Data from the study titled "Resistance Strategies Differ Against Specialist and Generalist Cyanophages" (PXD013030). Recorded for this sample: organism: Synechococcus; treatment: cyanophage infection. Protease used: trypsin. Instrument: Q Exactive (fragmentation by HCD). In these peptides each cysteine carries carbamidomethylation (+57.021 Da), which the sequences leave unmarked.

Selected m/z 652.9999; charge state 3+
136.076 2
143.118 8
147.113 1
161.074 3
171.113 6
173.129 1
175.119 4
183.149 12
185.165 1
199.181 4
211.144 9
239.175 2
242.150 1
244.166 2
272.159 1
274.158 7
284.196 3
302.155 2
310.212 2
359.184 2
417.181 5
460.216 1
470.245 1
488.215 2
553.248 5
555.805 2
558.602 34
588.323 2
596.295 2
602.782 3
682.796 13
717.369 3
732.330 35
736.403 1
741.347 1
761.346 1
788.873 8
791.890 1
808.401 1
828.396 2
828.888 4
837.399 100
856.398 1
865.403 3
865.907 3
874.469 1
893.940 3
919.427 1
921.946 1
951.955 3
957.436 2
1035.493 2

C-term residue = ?
Residue: arginine (R).

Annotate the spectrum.
175.119 y1 +R, 588.323 y4 +QRE, 717.369 y5 +E, 359.184 y5^2, 919.427 y7 +SD, 460.216 y7^2, 553.248 y9^2 +GE, 602.782 y10^2 +V, 682.796 y11^2 +C, 732.330 y12^2 +V, 788.873 y13^2 +I, 837.399 y14^2 +P, 558.602 y14^3, 893.940 y15^2 +I, 596.295 y15^3, 171.113 b2 +GL, 284.196 b3 +I, 828.396 y14-H2O^2, 828.888 y14-NH3^2, 143.118 a2, 183.149 IP-CO internal, 211.144 IP internal, 310.212 PIV internal, 470.245 PIVC internal

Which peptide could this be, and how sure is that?
* GLIPIVCVGESDEQRER, probability 99%